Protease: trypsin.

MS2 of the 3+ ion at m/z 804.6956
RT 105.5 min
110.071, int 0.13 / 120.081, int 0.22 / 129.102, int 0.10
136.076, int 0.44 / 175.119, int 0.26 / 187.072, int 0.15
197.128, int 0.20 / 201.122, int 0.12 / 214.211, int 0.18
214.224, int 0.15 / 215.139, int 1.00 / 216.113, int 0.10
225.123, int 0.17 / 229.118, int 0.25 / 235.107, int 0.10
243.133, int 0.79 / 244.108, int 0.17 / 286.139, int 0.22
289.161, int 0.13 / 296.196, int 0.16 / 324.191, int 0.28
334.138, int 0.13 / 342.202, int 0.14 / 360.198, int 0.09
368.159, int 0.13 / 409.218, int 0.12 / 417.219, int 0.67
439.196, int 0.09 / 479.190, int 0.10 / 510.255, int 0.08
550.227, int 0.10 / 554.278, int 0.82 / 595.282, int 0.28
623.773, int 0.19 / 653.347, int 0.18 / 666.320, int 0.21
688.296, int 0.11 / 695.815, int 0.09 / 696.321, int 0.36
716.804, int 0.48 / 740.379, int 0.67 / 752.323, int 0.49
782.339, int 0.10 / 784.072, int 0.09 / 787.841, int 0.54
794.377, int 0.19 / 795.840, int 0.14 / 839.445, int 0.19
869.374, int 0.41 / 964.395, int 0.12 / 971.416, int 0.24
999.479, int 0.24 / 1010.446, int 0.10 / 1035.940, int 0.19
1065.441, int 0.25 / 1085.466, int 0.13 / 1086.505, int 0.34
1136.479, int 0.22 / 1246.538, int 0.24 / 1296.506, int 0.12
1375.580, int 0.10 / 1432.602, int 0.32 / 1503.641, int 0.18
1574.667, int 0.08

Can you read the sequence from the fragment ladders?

For precursor m/z 804.6956 and charge 3+: neutral mass 2411.065 Da.

y fragments, read from the C-terminus, starting with one water and one proton (19.018):
y1 175.119: +156.101 = R
y2 289.161: +114.042 = N
y3 360.198: +71.037 = A
y4 417.219: +57.021 = G
y5 554.278: +137.059 = H
y6 653.347: +99.069 = V
y7 740.379: +87.032 = S
y8 839.445: +99.066 = V
y9 999.479: +160.034 = C(+57.02)
y10 1086.505: +87.026 = S
y11 1246.538: +160.033 = C(+57.02)
y12 1375.580: +129.042 = E
y13 1432.602: +57.022 = G
y14 1503.641: +71.039 = A
y15 1574.667: +71.026 = A
Step from the final y ion to the whole peptide (MH+): 837.41 = a gap that this step does not resolve

Series: b; read from: N-terminus; start: a proton (1.007):
b2 243.133: +242.126 = a gap consistent with E + L/I, or K + N
b3 342.202: +99.069 = V

From b 342.202, y 1574.667 and the neutral mass: 496.21 = a gap that this step does not resolve

That gives (242.126 Da)V(496.21 Da)AAGEC[+57.0215]SC[+57.0215]VSVHGANR; these steps do not settle the rest.

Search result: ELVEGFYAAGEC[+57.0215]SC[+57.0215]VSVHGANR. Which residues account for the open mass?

242.126 Da is EL, whose residues add up to 242.127.
496.21 Da is EGFY, whose residues add up to 496.196.
Peptide mass: 2411.063 Da (calculated).

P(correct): 99%
Explained peaks: 175.12 is y1, 289.16 is y2, 360.20 is y3, 417.22 is y4, 554.28 is y5, 653.35 is y6, 740.38 is y7, 839.45 is y8, 999.48 is y9, 1086.51 is y10, 1246.54 is y11, 623.77 is y11²⁺, 1375.58 is y12, 688.30 is y12²⁺, 1432.60 is y13, 716.80 is y13²⁺, 1503.64 is y14, 752.32 is y14²⁺, 1574.67 is y15, 787.84 is y15²⁺, 869.37 is y16²⁺, 971.42 is y18²⁺, 1035.94 is y19²⁺, 1085.47 is y20²⁺, 243.13 is b2, 342.20 is b3, 225.12 is b2-H2O, 324.19 is b3-H2O, 510.26 is b5-H2O, 215.14 is a2, 187.07 is int(EG), 201.12 is int(VE-CO), 229.12 is int(VE), 235.11 is int(YA), 286.14 is int(VEG), 334.14 is int(EGF), 368.16 is int(GFY), 439.20 is int(GFYA), 110.07 is imm H, 120.08 is imm F, 136.08 is imm Y